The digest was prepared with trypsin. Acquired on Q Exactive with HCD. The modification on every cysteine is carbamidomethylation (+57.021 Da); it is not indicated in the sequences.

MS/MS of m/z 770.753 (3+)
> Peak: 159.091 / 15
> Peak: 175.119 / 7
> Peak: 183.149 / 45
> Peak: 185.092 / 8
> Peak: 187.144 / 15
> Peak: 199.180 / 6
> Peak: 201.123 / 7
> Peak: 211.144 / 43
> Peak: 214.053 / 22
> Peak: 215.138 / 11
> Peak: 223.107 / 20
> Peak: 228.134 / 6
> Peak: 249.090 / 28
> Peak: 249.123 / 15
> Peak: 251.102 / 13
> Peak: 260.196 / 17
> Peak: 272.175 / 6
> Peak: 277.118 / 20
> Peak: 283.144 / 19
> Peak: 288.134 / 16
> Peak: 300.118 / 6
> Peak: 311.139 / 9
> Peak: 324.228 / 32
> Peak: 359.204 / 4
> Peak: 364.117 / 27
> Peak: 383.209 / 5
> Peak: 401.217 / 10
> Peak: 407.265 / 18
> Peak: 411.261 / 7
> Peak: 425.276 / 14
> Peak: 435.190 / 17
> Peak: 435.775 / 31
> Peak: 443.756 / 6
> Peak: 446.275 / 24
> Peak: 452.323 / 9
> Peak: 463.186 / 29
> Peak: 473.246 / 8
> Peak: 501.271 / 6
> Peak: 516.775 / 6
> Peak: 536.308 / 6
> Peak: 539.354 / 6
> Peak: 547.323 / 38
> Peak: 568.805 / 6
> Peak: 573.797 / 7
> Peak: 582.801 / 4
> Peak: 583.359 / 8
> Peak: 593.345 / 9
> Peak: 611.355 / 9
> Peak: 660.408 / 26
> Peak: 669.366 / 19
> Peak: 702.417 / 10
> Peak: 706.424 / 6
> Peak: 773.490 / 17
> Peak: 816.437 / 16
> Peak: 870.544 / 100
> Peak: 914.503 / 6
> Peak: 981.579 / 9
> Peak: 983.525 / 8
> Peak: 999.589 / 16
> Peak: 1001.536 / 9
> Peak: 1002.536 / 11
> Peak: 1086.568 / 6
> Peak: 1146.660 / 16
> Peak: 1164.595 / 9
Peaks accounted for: {"y(2)": 260.196, "y(3)": 446.275, "y(4)": 547.323, "y(5)": 660.408, "y(6)": 773.490, "y(7)": 870.544, "y(7) 2+": 435.775, "y(8)": 999.589, "y(9)": 1146.660, "b(2)": 249.090, "b(3)": 364.117, "b(4)": 463.186, "b(8)": 914.503, "b(9)": 1001.536, "b(9) 2+": 501.271, "b(10)": 1164.595, "b(10) 2+": 582.801, "y(8)-H2O": 981.579, "b(2)-CH4SO": 185.092, "b(3)-CH4SO": 300.118, "b(9)-H2O": 983.525, "b(10)-H2O 2+": 573.797, "a(4)": 435.190, "internal PL-CO": 183.149, "internal LT-CO": 187.144, "internal LS": 201.123, "internal PL": 211.144, "internal LT": 215.138, "internal SY-CO": 223.107, "internal FE-CO": 249.123, "internal SY": 251.102, "internal FE": 277.118, "internal YF-CO": 283.144, "internal TW": 288.134, "internal YF": 311.139, "internal PLL": 324.228, "internal LTW-H2O": 383.209, "internal LTW": 401.217, "internal PLLS": 411.261, "internal PLLT": 425.276, "internal KPLL": 452.323, "internal PLLTW": 611.355, "immonium W": 159.091, "b(9) 13C": 1002.536}
First choice: TM(ox)DVKPLLSYFEPLLTWLK
Estimated probability: 99%
Also possible: none in contention
Calculated mass: 2309.2381 Da; Matched intensity: 82%; Residues whose order the peaks leave open: T1-M2, K5-L8, L18-K19